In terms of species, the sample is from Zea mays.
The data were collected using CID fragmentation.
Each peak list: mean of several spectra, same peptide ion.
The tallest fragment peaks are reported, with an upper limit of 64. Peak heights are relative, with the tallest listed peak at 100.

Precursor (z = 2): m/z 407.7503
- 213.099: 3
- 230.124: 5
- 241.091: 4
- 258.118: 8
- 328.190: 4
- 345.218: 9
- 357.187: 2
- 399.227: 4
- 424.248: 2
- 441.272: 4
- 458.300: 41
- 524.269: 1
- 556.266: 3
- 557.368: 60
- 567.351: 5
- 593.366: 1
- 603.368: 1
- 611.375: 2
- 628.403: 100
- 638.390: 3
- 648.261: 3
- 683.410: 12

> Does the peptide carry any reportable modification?
No modification to report.

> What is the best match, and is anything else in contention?
WAVLLGR
Confidence in the match: 0.99
Next best: none close

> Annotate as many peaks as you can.
y6 at 628.40; y5 at 557.37; y4 at 458.30; y3 at 345.22; b2 at 258.12; a2 at 230.12; prec-NH3²⁺ at 399.23; y3-NH3 at 328.19; y4-NH3 at 441.27; y6-NH3 at 611.38; b3 at 357.19

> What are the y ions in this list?
y3, y4, y5 and y6.

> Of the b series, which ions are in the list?
b2 and b3.